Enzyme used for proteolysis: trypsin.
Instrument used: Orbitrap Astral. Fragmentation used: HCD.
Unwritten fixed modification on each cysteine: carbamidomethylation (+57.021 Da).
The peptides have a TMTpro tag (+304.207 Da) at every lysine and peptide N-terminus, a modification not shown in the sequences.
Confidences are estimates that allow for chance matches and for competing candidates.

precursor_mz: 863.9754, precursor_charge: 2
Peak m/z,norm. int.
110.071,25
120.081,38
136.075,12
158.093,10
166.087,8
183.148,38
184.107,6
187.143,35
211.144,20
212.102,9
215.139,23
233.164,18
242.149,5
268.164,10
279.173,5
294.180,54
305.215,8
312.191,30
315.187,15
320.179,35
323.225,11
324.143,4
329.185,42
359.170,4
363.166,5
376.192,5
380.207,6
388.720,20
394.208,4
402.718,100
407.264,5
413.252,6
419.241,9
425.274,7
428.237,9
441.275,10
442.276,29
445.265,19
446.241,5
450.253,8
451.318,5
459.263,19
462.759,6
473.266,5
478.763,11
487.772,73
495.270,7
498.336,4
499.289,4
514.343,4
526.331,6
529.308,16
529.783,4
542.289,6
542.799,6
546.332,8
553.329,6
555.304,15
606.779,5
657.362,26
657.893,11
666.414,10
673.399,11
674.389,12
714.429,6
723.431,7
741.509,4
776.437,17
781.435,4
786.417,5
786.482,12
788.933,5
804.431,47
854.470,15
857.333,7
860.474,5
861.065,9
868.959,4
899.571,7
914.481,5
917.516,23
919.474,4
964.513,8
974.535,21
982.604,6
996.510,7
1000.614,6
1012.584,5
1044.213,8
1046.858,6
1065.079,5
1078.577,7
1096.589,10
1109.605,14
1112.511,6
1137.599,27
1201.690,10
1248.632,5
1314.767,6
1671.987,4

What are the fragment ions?
- Imm-H, 110.071
- Imm-F, 120.081
- Imm-Y, 136.075
- y1, 166.087
- y2, 279.173
- int PIT-H2O, 294.180
- whole tag, 305.215
- int PIT, 312.191
- int SQF, 363.166
- int PITL, 425.274
- b1, 442.276
- int QFIG, 446.241
- b6-H2O++, 478.763
- b6++, 487.772
- b2, 529.308
- b3, 657.362
- a4, 776.437
- b11++, 781.435
- b4-H2O, 786.417
- b4, 804.431
- b5, 917.516
- b6, 974.535
- a7, 1109.605
- b7, 1137.599

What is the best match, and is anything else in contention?
1) HSQFIGYPITLF | 0.99

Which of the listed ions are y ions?
y1 and y2.

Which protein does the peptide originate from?
Putative heat shock protein HSP 90-alpha A5 (HSP90AA5P, Q58FG0), residues 40 to 51 (not unique: other genes encoding it, 1).

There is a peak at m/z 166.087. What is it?
It is y1 at m/z 166.087: the last residue (F), charge 1+.